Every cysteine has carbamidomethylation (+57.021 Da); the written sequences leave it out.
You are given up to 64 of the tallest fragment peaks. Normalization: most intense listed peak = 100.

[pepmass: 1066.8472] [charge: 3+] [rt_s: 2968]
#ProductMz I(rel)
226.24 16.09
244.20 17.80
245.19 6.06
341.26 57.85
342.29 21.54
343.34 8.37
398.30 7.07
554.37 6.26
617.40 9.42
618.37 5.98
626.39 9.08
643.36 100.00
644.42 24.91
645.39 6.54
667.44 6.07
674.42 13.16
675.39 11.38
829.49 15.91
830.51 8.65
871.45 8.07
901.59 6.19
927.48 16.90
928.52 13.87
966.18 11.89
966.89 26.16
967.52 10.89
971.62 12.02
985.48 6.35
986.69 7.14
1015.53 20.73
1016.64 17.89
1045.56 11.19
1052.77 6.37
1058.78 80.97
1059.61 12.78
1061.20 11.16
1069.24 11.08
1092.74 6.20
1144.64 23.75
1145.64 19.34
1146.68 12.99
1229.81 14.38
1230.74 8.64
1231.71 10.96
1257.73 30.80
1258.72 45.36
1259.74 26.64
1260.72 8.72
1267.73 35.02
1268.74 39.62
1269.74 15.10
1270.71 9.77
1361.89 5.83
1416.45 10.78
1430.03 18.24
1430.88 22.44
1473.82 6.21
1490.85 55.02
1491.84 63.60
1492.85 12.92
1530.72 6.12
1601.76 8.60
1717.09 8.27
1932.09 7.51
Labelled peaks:
mz,ion
244.20,y2
341.26,y3
871.45,y7
986.69,y8
1268.74,y11
1530.72,y13
971.62,y17++
1092.74,y19++
617.40,b5
829.49,b7
1015.53,b9
1144.64,b10
1257.73,b11
1430.03,b25++
226.24,y2-H2O
966.18,b17++ or y26+++
1061.20,prec-H2O+++
1145.64,b10 iso1
1269.74,y11 iso1
Best hit: FRLEAPDADELPKGEFDPGQDTYQ[+0.9840]HPPK
Confidence: weak, 40%
Close rivals: FRLEAPDADELPKGEFDPGQ[+0.9840]DTYQHPPK - very weak, 25%; FRLEAPDADELPKGEFDPGQDTYQHPPK as its M+1 isotope - very weak, 15%
Precursor neutral mass: 3197.520 Da

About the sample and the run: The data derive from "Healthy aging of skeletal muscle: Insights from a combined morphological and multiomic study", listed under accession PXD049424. The sample comes from Homo sapiens. Recorded for this sample: material: skeletal muscle biopsy; clinical group: healthy (no neuromuscular disorder); extract: whole tissue protein lysate, tryptic digest. Digested with trypsin. The instrument in this experiment was Orbitrap Fusion Lumos; ions were fragmented by HCD. Fragment masses are of low resolution, good to about 0.5 m/z.